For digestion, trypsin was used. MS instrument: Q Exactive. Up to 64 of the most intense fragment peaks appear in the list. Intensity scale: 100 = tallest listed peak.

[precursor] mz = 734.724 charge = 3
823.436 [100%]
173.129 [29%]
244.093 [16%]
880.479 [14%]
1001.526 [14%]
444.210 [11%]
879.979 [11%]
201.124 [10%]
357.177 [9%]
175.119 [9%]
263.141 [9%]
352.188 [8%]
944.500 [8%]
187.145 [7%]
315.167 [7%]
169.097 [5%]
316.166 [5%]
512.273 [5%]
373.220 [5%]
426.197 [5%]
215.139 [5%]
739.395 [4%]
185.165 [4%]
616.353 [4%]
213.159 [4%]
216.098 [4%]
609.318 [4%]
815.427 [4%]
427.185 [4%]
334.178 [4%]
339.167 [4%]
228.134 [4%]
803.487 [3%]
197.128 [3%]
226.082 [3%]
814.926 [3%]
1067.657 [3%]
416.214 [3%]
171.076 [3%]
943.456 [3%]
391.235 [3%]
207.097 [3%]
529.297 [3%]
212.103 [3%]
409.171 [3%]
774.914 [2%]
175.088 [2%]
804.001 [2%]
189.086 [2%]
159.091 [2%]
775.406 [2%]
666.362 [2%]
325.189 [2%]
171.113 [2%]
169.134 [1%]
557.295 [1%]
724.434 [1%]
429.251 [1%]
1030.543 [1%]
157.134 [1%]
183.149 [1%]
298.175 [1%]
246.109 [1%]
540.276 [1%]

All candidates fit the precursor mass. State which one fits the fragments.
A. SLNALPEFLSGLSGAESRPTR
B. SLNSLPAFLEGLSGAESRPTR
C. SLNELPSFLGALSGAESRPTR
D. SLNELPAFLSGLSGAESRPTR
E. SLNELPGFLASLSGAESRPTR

D, i.e. SLNELPAFLSGLSGAESRPTR. In terms of matched b and y ions, the counts are 9 for A, 7 for B, 12 for C, 14 for D and 12 for E.

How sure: 0.99
Peaks accounted for: 823.436 y16^2, 173.129 a2, 244.093 NE internal, 880.479 y17^2 M+1, 1001.526 y19^2, 444.210 b4, 879.979 y17^2, 201.124 b2, 357.177 LNE internal, 175.119 y1, 944.500 y18^2, 315.167 b3, 169.097 PA internal, 316.166 PAF internal, 373.220 y3, 426.197 b4-H2O, 739.395 y14^2, 616.353 y5, 216.098 SGA internal, 609.318 y12^2, 815.427 y16-NH3^2 M+1, 427.185 b4-NH3, 339.167 LNE-H2O internal, 228.134 LN internal, 226.082 NE-H2O internal, 814.926 y16-NH3^2, 416.214 a4, 943.456 y9-NH3, 529.297 a5, 774.914 y15^2, 171.113 GL internal, 557.295 b5, 429.251 LPAF internal